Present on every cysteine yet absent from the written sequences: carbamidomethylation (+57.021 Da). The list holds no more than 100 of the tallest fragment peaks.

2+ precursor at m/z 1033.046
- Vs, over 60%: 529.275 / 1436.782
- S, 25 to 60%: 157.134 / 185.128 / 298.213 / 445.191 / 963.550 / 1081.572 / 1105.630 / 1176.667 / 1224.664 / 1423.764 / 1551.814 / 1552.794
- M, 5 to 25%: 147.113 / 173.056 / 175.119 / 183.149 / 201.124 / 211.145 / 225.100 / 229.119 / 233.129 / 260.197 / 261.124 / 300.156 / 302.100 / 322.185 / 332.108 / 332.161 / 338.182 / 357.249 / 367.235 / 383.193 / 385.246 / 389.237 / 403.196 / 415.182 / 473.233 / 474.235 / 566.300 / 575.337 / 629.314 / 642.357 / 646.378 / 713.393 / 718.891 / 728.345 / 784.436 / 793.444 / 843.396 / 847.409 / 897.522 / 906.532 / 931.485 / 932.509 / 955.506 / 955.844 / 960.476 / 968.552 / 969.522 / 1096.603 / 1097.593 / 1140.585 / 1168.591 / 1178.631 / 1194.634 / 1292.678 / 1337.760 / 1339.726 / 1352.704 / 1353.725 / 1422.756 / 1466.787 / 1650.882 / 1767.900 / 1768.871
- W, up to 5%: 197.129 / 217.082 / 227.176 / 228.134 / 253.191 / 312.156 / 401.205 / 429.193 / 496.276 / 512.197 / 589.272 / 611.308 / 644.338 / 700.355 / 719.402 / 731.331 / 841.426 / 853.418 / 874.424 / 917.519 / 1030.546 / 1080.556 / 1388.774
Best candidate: ALLSEDPYAAAGLFASVELK
ID confidence: 0.99
PTMs: none
Formula: C95H149N21O30
Monoisotopic mass: 2064.0779 Da
Matched intensity: 45%
Bond coverage: 16 of 19
Order taken from the database: A1-L2, S16-V17
Peak annotations: y1 (147.113); a2 (157.134); b2 (185.128); y2 (260.197); b3 (298.213); internal SED (332.108); internal PYA (332.161); a4 (357.249); b4-H2O (367.235); b4 (385.246); y3 (389.237); internal PYAA (403.196); internal LSED (445.191); internal PYAAA (474.235); b5-H2O (496.276); y5 (575.337); b6-H2O (611.308); b6 (629.314); y6 (646.378); y14²⁺ (718.891); y7 (793.444); y8 (906.532); b9 (960.476); y9 (963.550); y11 (1105.630); y12 (1176.667); y13 (1339.726); y14 (1436.782); y15 (1551.814); y17 (1767.900)

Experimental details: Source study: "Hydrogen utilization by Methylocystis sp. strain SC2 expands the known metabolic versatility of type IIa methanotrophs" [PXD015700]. Species sampled: Methylocystis hydrogenophila. Experimental condition: strain: SC2; material: cells. Enzyme: trypsin. The peptides were measured on Q Exactive.